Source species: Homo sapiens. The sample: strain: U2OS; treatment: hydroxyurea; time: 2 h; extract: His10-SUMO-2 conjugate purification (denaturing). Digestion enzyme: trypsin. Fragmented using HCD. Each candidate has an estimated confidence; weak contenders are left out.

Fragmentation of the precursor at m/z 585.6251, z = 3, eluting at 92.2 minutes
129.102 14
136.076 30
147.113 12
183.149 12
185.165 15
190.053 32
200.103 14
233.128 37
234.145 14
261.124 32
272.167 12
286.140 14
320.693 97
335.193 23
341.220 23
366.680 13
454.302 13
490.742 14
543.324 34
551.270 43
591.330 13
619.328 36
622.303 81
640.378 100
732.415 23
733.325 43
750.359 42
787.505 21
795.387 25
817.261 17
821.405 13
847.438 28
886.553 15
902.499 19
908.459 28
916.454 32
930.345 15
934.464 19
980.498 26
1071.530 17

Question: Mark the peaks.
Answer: y1 +K at 147.11, y2 +S at 234.15, y3 +T at 335.19, y5 +SE at 551.27, y6 +A at 622.30, y7 +Q at 750.36, y8 +A at 821.41, b6 at 619.33, b7 +L at 732.42, b8 +D at 847.44, b9 +S at 934.46, y1-18 at 129.10, y7-17 at 733.33, y7-18^2+ at 366.68, y16-18^2+ at 795.39, b9-18 at 916.45, a6 at 591.33, AQ internal at 200.10, GGLL internal at 341.22

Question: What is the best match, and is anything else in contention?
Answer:
- FPFGGLLDSAQASETSK - 0.99

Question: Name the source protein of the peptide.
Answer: Sal-like protein 1 (SALL1, Q9NSC2), residues 674 to 690.

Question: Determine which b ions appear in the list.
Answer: b6, b7, b8 and b9.